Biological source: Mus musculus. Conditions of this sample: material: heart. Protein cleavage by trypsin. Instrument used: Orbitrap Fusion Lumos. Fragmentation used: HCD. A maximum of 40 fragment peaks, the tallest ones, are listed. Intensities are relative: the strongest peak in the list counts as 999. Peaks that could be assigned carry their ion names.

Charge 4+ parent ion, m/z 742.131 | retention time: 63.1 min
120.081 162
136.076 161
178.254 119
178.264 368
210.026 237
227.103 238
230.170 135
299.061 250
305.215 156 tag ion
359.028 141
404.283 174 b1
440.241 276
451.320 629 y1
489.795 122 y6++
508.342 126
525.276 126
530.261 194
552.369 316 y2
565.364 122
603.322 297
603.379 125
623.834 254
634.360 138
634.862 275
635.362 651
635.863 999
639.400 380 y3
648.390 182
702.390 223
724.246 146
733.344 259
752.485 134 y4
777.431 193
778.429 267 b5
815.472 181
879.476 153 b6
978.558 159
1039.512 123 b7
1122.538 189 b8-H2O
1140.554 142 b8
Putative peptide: (+304.21)-VTTGDTC(+57.02)TLEC(+57.02)TVSGTPELSTK(+304.21)
Certainty: probable
Elemental formula: C111[13C]14H211N27[15N]4O46S2; Theoretical neutral mass: 2964.4917 Da; Intensity explained: 29%; Backbone bonds with an ion: 10 of 21; Protein's organism: Mus musculus; Neutral mass: 2964.495 Da; Order not shown by the fragments: T2-D5, L9-T16, P17-E18